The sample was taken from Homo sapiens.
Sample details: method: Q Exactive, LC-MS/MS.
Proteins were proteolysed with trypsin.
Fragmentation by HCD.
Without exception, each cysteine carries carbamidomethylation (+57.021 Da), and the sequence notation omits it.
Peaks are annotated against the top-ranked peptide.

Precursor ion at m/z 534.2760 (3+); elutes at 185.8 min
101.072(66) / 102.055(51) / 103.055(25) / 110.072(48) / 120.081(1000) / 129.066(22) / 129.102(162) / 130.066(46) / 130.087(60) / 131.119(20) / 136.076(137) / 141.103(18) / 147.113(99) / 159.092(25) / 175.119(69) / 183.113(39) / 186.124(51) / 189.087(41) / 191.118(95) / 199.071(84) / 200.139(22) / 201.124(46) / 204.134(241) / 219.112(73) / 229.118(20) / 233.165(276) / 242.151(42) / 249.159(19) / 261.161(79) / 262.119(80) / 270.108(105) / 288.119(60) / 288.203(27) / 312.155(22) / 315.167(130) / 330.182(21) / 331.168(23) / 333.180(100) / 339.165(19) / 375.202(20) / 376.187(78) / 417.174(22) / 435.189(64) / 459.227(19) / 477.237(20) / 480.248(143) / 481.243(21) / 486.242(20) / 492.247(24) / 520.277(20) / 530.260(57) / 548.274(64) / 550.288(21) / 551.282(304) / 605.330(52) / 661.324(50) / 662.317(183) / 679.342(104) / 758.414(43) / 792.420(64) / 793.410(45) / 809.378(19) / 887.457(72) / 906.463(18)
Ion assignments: 147.113 -> y1, 204.134 -> y2, 333.180 -> y3, 480.248 -> y4, 551.282 -> y5, 679.342 -> y6, 792.420 -> y7, 906.463 -> y8, 261.161 -> b2, 376.187 -> b3, 477.237 -> b4, 548.274 -> b5, 809.378 -> b7, 129.102 -> y1-H2O, 130.087 -> y1-NH3, 186.124 -> y2-H2O, 315.167 -> y3-H2O, 661.324 -> y6-H2O, 662.317 -> y6-NH3, 331.168 -> y6-H2O^2, 459.227 -> b4-H2O, 530.260 -> b5-H2O, 233.165 -> a2, 520.277 -> a5, 191.118 -> internal AF-CO, 201.124 -> internal LD-CO, 219.112 -> internal AF, 229.118 -> internal LD, 242.151 -> internal LQ, 262.119 -> internal FN, 270.108 -> internal DTA-H2O, 288.119 -> internal DTA, 375.202 -> internal FNL, 435.189 -> internal DTAF, 101.072 -> imm(Q), 102.055 -> imm(E), 120.081 -> imm(F)
Best hit: FLDTAFNLQAFEGK (high)
Formula: C75H109N17O22; Precursor error: +8.0 ppm; Share of listed intensity explained: 80%; Source protein: 2-oxoglutarate dehydrogenase-like, mitochondrial (OGDHL, Q9ULD0); Protein's organism: Homo sapiens; Precursor neutral mass: 1599.806 Da; Order not fixed by the main ion series: F1-L2